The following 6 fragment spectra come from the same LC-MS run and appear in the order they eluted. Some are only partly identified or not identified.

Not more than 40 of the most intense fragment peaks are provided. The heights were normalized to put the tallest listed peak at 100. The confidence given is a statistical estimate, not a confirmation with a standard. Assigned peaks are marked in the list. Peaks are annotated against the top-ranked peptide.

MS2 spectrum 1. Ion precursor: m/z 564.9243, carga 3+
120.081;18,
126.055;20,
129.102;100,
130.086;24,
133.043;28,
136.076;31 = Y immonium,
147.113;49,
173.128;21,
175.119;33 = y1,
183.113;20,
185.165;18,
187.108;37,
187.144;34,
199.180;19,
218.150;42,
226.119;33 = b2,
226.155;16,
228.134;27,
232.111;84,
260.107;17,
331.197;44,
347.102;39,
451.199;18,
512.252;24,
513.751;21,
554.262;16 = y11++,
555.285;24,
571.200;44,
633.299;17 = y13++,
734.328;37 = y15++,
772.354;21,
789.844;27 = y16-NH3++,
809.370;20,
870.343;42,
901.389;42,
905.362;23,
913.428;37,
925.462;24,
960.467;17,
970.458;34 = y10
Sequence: PQSDGTHGSSTSGYGVR
Certainty: probable, 90%

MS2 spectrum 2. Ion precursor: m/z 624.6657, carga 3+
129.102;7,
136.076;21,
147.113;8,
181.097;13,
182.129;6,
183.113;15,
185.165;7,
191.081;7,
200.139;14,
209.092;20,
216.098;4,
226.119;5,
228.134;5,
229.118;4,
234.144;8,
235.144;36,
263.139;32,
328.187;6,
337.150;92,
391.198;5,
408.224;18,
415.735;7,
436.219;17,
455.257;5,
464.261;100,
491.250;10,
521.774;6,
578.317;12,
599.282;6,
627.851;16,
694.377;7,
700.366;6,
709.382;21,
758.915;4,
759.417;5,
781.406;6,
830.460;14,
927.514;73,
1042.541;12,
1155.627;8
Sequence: not identified

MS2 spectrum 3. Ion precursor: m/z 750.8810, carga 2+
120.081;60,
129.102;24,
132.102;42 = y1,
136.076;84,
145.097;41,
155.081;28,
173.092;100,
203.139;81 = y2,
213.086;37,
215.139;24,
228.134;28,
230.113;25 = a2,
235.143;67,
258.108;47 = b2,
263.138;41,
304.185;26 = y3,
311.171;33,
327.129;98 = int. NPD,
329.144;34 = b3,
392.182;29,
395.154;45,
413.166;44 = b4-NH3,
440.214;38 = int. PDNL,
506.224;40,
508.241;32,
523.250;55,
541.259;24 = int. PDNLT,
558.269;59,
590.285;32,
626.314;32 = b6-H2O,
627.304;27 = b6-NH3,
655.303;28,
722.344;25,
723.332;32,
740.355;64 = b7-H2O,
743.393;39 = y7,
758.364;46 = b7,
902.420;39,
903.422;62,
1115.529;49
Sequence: QEATLTNPDNLTAL
Certainty: probable, 90%

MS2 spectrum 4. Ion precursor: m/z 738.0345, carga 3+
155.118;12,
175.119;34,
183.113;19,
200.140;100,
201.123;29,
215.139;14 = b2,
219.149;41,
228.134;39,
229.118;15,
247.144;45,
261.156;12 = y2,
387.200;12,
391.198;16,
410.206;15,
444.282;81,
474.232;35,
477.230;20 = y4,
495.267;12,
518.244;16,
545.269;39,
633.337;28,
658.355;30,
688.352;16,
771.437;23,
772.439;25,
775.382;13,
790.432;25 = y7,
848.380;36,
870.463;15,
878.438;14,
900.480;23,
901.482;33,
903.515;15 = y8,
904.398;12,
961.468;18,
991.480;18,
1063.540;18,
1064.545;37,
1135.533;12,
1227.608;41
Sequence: LTNAVEDPGYM(ox)TLSLISENK picked at isotope +1
Certainty: favoured, 80%

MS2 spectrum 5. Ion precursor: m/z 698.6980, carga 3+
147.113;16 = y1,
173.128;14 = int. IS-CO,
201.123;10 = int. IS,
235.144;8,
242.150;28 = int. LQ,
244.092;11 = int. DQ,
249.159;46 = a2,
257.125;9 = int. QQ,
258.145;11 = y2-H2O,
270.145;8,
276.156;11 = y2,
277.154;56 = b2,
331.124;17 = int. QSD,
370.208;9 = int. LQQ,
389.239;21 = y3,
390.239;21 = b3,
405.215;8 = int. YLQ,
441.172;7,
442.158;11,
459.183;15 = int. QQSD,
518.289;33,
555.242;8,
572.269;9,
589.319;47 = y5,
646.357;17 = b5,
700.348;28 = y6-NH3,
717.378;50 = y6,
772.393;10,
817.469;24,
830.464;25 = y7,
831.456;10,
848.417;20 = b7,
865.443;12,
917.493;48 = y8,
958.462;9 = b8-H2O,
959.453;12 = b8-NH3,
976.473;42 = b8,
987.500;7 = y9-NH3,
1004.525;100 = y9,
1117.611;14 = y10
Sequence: LYLQQSDQISSLQAELEK picked at isotope +1
Certainty: secure, 99%

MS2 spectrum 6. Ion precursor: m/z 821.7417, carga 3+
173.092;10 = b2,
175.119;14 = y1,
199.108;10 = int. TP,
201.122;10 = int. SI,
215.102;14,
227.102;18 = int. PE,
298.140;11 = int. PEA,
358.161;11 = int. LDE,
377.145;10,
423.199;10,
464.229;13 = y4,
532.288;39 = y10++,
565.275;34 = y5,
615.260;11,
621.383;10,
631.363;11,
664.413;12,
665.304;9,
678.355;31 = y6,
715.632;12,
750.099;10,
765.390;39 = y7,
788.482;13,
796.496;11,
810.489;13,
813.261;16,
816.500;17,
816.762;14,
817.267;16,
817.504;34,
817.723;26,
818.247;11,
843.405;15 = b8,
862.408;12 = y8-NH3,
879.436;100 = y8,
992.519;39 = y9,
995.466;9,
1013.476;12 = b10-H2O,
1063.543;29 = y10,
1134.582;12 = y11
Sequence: ATLDELAESTPEAAAINSITASMR picked at isotope +1
Certainty: probable, 85%
Alternatives: ATLDELAEATPESAAINSITASMR picked at isotope +1 [outside chance, 5%]

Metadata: Source organism: Giardia lamblia ATCC 50803. Trophozoites grown to 80% confluence in TYI-S-33, PBS-washed pellets lysed in octyl glucopyranoside/6 M urea, reduced, alkylated, on-filter trypsin digest; label-free 150 min C18 reversed-phase gradient on Q Exactive Plus Orbitrap. Experimental condition: material: trophozoite cells; medium: TYI-S-33; strain: WB-C6; genotype: parental, metronidazole sensitive. Protease for the digest: trypsin. Acquired on Q Exactive Plus with HCD.